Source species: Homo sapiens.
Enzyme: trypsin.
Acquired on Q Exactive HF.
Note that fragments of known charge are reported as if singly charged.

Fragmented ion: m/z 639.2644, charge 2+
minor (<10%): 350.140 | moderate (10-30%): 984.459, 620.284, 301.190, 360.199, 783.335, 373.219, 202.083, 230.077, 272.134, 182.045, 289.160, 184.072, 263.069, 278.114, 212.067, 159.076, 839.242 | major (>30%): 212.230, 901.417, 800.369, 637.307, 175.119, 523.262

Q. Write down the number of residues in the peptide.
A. Residues: 10.

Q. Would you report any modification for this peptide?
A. Yes, the peptide has oxidation on M3.

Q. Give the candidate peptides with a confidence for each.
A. NDM[+15.9949]TYNYANR, almost certain

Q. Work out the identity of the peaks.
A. 175.119 y1 +R | 289.160 y2 +N | 360.199 y3 +A | 523.262 y4 +Y | 637.307 y5 +N | 800.369 y6 +Y | 901.417 y7 +T | 230.077 b2 +ND | 272.134 y2-NH3 | 620.284 y5-NH3 | 783.335 y6-NH3 | 984.459 y8-CH4SO | 212.067 b2-H2O | 202.083 a2 | 263.069 DM[+15.9949] internal | 278.114 YN internal

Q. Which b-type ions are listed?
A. b2.

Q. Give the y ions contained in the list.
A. y1, y2, y3, y4, y5, y6 and y7.

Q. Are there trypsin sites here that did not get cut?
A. No site was missed.